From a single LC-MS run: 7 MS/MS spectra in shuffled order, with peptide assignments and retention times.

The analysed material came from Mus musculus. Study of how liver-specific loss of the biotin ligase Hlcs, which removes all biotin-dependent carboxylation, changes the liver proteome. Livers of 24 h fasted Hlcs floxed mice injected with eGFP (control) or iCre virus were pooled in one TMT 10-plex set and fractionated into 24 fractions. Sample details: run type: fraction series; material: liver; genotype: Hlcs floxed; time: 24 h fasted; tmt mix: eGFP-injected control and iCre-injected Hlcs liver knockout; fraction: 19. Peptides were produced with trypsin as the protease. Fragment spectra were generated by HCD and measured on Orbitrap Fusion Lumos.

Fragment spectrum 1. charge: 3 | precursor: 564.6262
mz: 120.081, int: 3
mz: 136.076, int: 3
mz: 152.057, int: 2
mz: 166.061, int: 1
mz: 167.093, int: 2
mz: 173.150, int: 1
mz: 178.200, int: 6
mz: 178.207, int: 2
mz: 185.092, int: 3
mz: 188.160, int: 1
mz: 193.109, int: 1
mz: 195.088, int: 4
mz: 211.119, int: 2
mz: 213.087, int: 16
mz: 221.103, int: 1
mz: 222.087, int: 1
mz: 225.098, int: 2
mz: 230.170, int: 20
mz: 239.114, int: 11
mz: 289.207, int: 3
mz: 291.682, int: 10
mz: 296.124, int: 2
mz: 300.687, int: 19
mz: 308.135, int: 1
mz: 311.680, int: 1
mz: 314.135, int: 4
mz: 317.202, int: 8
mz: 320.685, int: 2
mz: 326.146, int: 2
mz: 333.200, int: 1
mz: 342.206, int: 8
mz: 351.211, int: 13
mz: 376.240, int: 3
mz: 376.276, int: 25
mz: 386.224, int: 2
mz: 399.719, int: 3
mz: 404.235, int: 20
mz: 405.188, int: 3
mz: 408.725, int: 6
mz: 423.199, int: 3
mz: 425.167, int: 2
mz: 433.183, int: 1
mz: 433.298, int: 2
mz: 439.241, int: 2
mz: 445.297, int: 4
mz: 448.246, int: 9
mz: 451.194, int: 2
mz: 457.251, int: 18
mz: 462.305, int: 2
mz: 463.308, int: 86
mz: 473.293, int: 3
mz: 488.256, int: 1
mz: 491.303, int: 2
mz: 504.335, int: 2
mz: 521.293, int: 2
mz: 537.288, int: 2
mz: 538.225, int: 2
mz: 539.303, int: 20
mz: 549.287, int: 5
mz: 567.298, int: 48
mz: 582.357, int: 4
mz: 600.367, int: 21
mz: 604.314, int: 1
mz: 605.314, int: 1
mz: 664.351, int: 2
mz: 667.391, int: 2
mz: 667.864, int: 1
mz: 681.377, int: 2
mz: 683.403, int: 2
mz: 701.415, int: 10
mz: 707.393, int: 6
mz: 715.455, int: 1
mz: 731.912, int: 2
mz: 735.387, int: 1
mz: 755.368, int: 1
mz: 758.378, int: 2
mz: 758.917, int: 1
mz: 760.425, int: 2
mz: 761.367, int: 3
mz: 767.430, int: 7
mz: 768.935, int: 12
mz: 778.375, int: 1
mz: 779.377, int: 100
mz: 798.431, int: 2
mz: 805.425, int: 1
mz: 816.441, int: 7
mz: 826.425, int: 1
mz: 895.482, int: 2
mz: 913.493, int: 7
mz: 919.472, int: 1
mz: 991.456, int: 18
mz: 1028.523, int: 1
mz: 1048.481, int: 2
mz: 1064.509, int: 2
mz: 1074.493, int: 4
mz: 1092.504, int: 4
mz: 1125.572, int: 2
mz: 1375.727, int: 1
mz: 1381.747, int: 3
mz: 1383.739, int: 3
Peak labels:
136.076,imm(Y)
185.092,internal PD-CO
211.119,internal TH-CO
213.087,internal PD
221.103,internal TH-H2O
225.098,internal HS
230.170,whole tag
239.114,internal TH
289.207,a_1
291.682,y_3-H2O^2
296.124,internal PDT-H2O
300.687,y_3^2
308.135,internal THS-H2O
314.135,internal PDT
317.202,b_1
326.146,internal THS
342.206,y_4-H2O^2
351.211,y_4^2
376.240,a_2
376.276,y_1
386.224,b_2-H2O
399.719,y_5-H2O^2
404.235,b_2
408.725,y_5^2
425.167,internal PDPD
445.297,y_2-H2O
448.246,y_6-H2O^2
451.194,internal PDTH
457.251,y_6^2
463.308,y_2
538.225,internal PDTHS
539.303,a_3
549.287,b_3-H2O
567.298,b_3
582.357,y_3-H2O
600.367,y_3
664.351,b_4
683.403,y_4-H2O
701.415,y_4
761.367,b_5-H2O
779.377,b_5
798.431,y_5-H2O
816.441,y_5
895.482,y_6-H2O
913.493,y_6
991.456,b_7
1028.523,y_7
1064.509,a_8
1074.493,b_8-H2O
1092.504,b_8
1125.572,y_8
Suggested sequence: (tmt)-SSYPDPDTHSK(tmt), probability 0.99
Elution time: 29.3 minutes

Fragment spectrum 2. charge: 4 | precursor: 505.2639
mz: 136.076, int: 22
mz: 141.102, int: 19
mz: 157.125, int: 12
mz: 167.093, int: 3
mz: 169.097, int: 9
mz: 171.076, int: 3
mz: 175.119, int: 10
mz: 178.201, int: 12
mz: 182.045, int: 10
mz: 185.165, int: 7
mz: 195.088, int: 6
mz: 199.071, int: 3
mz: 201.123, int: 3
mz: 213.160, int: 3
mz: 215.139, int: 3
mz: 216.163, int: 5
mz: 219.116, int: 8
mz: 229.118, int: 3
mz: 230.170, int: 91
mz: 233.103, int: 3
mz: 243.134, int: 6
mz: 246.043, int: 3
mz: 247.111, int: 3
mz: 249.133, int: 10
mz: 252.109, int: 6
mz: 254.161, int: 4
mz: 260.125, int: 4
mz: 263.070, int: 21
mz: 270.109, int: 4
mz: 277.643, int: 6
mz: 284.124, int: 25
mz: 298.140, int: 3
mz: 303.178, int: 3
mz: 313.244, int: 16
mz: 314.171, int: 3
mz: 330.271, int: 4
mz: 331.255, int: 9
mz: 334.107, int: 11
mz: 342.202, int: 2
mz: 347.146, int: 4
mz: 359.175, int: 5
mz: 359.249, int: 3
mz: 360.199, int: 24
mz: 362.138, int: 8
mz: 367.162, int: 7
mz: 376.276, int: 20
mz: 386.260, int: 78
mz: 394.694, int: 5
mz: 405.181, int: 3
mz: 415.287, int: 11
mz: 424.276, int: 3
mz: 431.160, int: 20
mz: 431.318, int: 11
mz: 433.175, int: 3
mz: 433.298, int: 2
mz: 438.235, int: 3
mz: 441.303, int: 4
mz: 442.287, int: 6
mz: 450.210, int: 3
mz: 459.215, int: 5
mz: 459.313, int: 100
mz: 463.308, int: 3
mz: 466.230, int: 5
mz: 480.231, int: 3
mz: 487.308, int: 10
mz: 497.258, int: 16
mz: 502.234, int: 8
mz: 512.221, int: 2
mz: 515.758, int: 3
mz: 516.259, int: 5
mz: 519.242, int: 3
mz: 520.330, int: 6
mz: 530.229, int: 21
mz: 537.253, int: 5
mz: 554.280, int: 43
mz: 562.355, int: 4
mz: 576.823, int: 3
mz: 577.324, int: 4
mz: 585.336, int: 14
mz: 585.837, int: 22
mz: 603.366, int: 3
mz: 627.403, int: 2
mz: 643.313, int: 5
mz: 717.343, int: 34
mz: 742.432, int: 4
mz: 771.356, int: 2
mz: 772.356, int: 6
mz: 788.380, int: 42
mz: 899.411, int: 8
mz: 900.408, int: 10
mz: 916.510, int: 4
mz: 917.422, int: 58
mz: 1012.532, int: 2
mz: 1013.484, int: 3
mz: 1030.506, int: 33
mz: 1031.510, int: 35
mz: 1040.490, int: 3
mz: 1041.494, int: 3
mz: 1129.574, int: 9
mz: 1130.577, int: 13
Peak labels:
136.076,imm(Y)
141.102,internal PA-CO
167.093,internal GH-CO
169.097,internal PA
175.119,y_1
185.165,internal VI-CO
195.088,internal GH
213.160,internal VI
215.139,internal IE-CO
219.116,internal M(ox)V-CO
230.170,whole tag
243.134,internal IE
247.111,internal M(ox)V
249.133,y_4^2
252.109,internal GHG
263.070,internal DM(ox)
277.643,y_5^2
284.124,internal PAD
303.178,y_2
314.171,internal IEA
334.107,internal ADM(ox)
342.202,internal VIE
359.175,y_6^2
360.199,y_3
362.138,internal DM(ox)V
394.694,y_7^2
431.160,internal PADM(ox)
431.318,a_2
433.175,internal ADM(ox)V
441.303,b_2-H2O
442.287,b_2-NH3
450.210,y_8-H2O^2
459.215,y_8^2
459.313,b_2
480.231,y_4-NH3
497.258,y_4
515.758,y_9^2
530.229,internal PADM(ox)V
537.253,y_5-NH3
554.280,y_5
627.403,b_4
643.313,internal PADM(ox)VI
717.343,y_6
742.432,b_5
771.356,y_7-NH3
788.380,y_7
899.411,y_8-H2O
917.422,y_8
1013.484,y_9-NH3
1030.506,y_9
1031.510,y_9 13C
1129.574,y_10
Suggested sequence: TK(tmt)PADM(ox)VIEAYGHGQR, probability 0.99
Elution time: 39.9 minutes

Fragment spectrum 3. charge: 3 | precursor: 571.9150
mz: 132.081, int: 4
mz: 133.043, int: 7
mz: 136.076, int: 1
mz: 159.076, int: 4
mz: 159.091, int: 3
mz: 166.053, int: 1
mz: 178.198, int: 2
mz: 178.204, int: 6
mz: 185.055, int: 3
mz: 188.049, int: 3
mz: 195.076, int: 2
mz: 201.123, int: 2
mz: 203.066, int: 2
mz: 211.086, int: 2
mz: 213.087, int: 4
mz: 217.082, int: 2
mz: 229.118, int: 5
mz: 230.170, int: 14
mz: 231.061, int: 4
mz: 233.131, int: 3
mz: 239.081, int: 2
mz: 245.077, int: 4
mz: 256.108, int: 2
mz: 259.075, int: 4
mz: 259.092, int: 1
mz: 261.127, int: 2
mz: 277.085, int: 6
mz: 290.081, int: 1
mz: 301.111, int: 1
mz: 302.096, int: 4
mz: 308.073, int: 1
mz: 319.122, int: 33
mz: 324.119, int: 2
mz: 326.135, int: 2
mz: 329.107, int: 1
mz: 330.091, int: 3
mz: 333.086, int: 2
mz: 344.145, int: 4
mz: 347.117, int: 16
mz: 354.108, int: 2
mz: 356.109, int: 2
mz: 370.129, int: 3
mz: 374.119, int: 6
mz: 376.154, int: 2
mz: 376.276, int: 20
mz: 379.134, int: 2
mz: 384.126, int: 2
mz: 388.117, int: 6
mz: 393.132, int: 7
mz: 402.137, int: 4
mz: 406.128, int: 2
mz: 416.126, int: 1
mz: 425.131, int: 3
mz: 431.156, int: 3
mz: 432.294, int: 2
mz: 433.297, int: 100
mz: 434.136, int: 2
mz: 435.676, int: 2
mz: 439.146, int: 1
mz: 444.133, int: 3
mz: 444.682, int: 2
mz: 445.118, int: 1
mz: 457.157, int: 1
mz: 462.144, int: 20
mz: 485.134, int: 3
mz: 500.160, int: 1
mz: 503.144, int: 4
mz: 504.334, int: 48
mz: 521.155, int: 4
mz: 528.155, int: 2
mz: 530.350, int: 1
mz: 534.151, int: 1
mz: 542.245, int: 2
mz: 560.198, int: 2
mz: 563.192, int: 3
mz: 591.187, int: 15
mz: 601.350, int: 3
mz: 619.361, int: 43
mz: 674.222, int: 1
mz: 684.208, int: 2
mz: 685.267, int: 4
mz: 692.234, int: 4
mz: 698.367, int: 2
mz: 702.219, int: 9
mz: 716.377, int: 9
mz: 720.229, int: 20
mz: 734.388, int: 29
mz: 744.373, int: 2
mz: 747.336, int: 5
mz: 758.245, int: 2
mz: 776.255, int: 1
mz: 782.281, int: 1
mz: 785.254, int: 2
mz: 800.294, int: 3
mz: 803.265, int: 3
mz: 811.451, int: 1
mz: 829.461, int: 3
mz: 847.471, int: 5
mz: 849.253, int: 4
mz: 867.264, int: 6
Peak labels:
133.043,a_1
159.091,imm(W)
201.123,internal LD-CO
203.066,internal DD-CO
217.082,internal DE-CO
229.118,internal LD
230.170,whole tag
231.061,internal DD
233.131,internal M(ox)L-CO
245.077,internal DE
259.075,internal EM(ox)-H2O
259.092,internal EE
261.127,internal M(ox)L
277.085,internal EM(ox)
302.096,internal DDA
319.122,a_2
329.107,b_2-H2O
344.145,internal LDD
347.117,b_2
356.109,internal DEE-H2O
374.119,internal DEE
376.154,internal M(ox)LD
376.276,y_1
388.117,internal EEM(ox)-H2O
406.128,internal EEM(ox)
431.156,internal WDE
433.297,y_2
444.133,b_3-H2O
462.144,b_3
504.334,y_3
521.155,internal DEEM(ox)
560.198,internal WDEE
563.192,a_4
591.187,b_4
601.350,y_4-H2O
619.361,y_4
692.234,a_5
702.219,b_5-H2O
716.377,y_5-H2O
720.229,b_5
734.388,y_5
803.265,b_6-CH4SO
829.461,y_6-H2O
847.471,y_6
849.253,b_6-H2O
867.264,b_6
Suggested sequence: C(cam)WDEEM(ox)LDDAGK(tmt), probability 0.99
Elution time: 51.2 minutes

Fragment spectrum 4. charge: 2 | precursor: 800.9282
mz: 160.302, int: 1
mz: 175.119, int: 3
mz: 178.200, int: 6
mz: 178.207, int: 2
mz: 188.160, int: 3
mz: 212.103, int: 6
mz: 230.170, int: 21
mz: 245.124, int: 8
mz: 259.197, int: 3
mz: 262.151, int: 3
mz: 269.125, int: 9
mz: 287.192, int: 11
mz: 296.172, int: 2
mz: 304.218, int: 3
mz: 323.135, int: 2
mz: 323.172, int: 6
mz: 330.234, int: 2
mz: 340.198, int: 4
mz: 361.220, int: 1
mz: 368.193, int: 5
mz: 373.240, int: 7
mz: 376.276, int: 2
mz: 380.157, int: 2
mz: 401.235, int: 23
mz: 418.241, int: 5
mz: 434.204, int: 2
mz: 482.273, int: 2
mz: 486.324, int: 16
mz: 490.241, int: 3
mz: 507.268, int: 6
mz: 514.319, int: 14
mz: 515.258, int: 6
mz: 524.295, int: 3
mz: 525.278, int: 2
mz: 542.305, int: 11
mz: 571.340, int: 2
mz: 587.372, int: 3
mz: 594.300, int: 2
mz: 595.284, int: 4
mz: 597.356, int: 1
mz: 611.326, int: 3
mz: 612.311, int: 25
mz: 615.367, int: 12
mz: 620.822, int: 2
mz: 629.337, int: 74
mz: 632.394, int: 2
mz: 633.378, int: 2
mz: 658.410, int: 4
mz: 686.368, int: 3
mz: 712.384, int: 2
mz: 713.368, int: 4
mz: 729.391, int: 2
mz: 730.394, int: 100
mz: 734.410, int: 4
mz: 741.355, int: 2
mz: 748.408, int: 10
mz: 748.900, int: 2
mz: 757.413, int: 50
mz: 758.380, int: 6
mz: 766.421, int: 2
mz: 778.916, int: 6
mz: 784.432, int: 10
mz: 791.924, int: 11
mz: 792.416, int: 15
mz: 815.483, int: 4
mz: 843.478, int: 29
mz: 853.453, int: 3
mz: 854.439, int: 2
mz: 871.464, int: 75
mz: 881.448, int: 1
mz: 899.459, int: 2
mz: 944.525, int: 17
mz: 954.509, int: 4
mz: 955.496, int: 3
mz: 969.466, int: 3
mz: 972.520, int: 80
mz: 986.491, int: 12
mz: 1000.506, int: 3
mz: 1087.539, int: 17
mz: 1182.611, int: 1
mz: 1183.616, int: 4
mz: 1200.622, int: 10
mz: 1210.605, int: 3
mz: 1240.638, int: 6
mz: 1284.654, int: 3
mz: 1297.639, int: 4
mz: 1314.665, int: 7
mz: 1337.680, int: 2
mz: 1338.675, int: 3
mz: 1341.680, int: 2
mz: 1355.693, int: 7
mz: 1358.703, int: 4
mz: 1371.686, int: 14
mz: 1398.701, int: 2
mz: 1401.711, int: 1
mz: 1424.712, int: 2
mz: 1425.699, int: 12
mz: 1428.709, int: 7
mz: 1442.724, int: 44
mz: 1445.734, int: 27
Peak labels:
212.103,internal PN
230.170,whole tag
245.124,y_2-NH3
259.197,a_1
262.151,y_2
269.125,internal PNG
287.192,b_1
361.220,y_3
368.193,internal PNGV
373.240,a_2
401.235,b_2
418.241,y_4
486.324,a_3
514.319,b_3
515.258,y_5-NH3
524.295,internal PNGVR
587.372,a_4
597.356,b_4-H2O
611.326,y_6-H2O
612.311,y_6-NH3
615.367,b_4
629.337,y_6
712.384,b_5-H2O
713.368,b_5-NH3
730.394,b_5
741.355,y_7-NH3
748.408,b_12^2
758.380,y_7
791.924,precursor-H2O^2
792.416,precursor-NH3^2
815.483,a_6
843.478,b_6
853.453,y_8-H2O
854.439,y_8-NH3
871.464,y_8
944.525,a_7
954.509,b_7-H2O
955.496,b_7-NH3
969.466,y_9-NH3
972.520,b_7
986.491,y_9
1087.539,y_10
1182.611,y_11-H2O
1183.616,b_9
1200.622,y_11
1240.638,b_10
1297.639,y_12-NH3
1314.665,y_12
Suggested sequence: (tmt)-GNLTDLEPNGVRS, probability 0.99
Elution time: 52.3 minutes

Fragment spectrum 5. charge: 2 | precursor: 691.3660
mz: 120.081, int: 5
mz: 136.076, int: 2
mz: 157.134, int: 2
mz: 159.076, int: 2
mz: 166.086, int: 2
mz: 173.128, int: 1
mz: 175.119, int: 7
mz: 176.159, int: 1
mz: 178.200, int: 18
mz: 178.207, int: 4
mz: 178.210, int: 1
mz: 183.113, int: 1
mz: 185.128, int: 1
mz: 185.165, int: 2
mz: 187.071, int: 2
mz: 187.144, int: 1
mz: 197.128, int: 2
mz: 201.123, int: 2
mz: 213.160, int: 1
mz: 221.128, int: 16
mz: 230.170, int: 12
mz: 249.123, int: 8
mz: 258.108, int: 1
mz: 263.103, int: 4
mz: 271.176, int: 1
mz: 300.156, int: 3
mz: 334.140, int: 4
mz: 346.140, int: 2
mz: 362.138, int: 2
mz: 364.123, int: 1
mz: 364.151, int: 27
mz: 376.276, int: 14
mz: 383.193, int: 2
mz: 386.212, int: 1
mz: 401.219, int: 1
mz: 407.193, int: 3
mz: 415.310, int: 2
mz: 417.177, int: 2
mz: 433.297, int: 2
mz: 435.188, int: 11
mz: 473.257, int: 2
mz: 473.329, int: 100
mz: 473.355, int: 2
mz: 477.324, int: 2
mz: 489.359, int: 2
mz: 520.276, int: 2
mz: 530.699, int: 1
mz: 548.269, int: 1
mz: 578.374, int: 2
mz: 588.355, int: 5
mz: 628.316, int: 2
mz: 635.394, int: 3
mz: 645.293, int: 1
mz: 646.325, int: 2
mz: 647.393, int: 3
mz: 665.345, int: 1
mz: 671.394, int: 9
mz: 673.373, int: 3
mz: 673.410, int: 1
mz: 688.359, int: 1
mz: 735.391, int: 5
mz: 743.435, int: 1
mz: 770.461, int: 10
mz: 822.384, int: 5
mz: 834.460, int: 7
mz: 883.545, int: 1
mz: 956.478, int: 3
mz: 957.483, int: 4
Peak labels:
120.081,imm(F)
157.134,internal AI-CO
159.076,internal DA-CO
185.128,internal AI
185.165,internal IV-CO
187.071,internal DA
213.160,internal IV
221.128,a_2
230.170,whole tag
249.123,b_2
263.103,internal FD
300.156,internal DAI
334.140,internal FDA
346.140,b_3-H2O
362.138,internal VM(ox)D
364.151,b_3
376.276,y_1
407.193,a_4
417.177,b_4-H2O
435.188,b_4
473.329,y_2
520.276,a_5
548.269,b_5
588.355,y_3
671.394,y_4-CH4SO
735.391,y_4
770.461,y_5-CH4SO
834.460,y_5
883.545,y_6-CH4SO
Suggested sequence: TFDAIVM(ox)DPK(tmt), probability 0.99
Elution time: 52.5 minutes

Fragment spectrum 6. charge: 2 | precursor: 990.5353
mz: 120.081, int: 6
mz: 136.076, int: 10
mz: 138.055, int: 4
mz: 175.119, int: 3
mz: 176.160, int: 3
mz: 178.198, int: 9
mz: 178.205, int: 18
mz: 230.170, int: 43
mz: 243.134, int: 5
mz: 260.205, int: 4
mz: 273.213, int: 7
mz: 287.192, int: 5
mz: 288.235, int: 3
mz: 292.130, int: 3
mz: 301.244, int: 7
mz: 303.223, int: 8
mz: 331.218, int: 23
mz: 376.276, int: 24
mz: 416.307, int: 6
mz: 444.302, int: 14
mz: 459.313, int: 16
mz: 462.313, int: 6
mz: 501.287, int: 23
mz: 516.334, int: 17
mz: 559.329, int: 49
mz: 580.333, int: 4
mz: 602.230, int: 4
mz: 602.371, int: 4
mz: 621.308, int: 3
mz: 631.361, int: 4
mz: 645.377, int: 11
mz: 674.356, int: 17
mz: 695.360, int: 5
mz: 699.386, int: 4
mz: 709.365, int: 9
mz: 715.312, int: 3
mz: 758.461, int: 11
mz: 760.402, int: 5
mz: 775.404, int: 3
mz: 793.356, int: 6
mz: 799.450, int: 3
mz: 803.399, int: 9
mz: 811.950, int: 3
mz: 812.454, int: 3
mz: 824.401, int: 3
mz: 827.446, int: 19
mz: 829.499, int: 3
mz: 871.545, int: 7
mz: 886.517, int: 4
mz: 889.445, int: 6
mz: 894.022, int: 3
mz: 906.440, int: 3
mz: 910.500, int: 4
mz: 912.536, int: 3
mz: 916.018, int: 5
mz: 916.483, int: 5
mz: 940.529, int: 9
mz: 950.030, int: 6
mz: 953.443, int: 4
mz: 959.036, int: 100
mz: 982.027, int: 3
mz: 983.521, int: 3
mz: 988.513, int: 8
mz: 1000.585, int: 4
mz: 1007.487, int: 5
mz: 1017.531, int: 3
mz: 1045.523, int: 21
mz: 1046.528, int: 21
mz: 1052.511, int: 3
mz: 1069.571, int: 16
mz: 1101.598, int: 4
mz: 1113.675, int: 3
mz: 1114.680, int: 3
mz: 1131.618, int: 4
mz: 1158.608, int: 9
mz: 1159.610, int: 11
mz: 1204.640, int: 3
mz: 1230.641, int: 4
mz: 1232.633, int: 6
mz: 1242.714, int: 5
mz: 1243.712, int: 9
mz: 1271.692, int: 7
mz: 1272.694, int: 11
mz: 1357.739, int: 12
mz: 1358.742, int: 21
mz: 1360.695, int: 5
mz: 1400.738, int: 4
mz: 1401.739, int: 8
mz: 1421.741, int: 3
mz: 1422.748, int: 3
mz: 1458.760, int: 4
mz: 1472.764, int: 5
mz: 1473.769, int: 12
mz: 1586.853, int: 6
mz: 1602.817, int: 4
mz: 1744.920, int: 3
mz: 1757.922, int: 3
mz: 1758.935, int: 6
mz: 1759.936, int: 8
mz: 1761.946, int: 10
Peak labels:
230.170,whole tag
303.223,a_1
331.218,b_1
376.276,y_1
416.307,a_2
444.302,b_2
459.313,y_2-CH4SO
516.334,y_3-CH4SO
559.329,b_3
580.333,y_3
645.377,y_4-CH4SO
674.356,b_4
758.461,y_5-CH4SO
775.404,a_5
803.399,b_5
871.545,y_6-CH4SO
916.483,b_6
982.027,precursor-NH3^2
1000.585,y_7-CH4SO
1017.531,a_7
1045.523,b_7
1046.528,b_7 13C
1113.675,y_8-CH4SO
1114.680,y_8-CH4SO 13C
1158.608,b_8
1159.610,b_8 13C
1242.714,y_9-CH4SO
1271.692,b_9
1272.694,b_9 13C
1357.739,y_10-CH4SO
1400.738,b_10
1421.741,y_10
1422.748,y_10 13C
1472.764,y_11-CH4SO
Suggested sequence: (tmt)-TLN(deam)DELEIIEGM(ox)K(tmt), probability 0.99
Elution time: 65.5 minutes

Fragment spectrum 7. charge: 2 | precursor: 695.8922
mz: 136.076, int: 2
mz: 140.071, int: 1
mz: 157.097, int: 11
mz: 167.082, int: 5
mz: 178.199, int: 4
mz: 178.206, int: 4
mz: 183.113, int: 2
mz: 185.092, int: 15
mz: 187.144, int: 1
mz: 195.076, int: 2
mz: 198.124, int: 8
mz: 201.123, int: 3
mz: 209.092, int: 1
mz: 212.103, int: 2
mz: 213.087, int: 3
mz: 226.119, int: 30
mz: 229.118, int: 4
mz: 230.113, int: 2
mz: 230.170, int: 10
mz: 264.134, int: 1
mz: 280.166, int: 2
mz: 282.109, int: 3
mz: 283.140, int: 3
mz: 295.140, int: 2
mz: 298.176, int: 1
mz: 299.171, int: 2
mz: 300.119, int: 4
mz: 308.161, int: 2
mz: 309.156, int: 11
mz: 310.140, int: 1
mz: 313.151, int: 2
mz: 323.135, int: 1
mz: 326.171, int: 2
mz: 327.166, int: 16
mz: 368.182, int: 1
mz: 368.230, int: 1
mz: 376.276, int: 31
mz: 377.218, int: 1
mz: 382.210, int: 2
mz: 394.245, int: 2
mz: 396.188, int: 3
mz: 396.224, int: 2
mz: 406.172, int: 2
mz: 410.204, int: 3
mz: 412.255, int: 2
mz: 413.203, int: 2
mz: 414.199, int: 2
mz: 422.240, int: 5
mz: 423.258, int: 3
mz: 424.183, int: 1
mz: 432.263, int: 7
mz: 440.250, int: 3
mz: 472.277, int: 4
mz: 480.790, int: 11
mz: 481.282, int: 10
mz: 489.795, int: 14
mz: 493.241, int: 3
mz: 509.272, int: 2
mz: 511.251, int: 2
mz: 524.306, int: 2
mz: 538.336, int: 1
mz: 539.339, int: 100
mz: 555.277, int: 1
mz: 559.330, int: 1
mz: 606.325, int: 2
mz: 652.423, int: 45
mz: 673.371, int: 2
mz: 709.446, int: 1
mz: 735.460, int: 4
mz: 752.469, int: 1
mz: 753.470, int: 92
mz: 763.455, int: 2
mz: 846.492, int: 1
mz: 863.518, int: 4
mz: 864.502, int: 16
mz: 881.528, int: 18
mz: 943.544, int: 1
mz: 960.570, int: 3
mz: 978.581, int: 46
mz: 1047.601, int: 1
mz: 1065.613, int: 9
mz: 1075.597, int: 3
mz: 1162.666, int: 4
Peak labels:
136.076,imm(Y)
157.097,internal PS-CO
167.082,internal PS-H2O
185.092,internal PS
198.124,internal PQ-CO
201.123,a_2
212.103,internal QT-H2O
213.087,internal DP
226.119,internal PQ
229.118,b_2
230.113,internal QT
230.170,whole tag
282.109,internal DPS-H2O
295.140,internal SPQ-H2O
298.176,a_3
300.119,internal DPS
308.161,b_3-H2O
309.156,internal PQT-H2O
313.151,internal SPQ
326.171,b_3
327.166,internal PQT
376.276,y_1
410.204,internal PSPQ
413.203,b_4
414.199,internal SPQT
432.263,y_5-H2O^2
440.250,internal PQTI
480.790,y_6-H2O^2
481.282,y_6-NH3^2
489.795,y_6^2
511.251,internal PSPQT
524.306,y_7-H2O^2
539.339,y_2
652.423,y_3
735.460,y_4-H2O
753.470,y_4
863.518,y_5-H2O
864.502,y_5-NH3
881.528,y_5
960.570,y_6-H2O
978.581,y_6
1047.601,y_7-H2O
1065.613,y_7
1162.666,y_8
Suggested sequence: LDPSPQTIYK(tmt), probability 0.99
Elution time: 45.2 minutes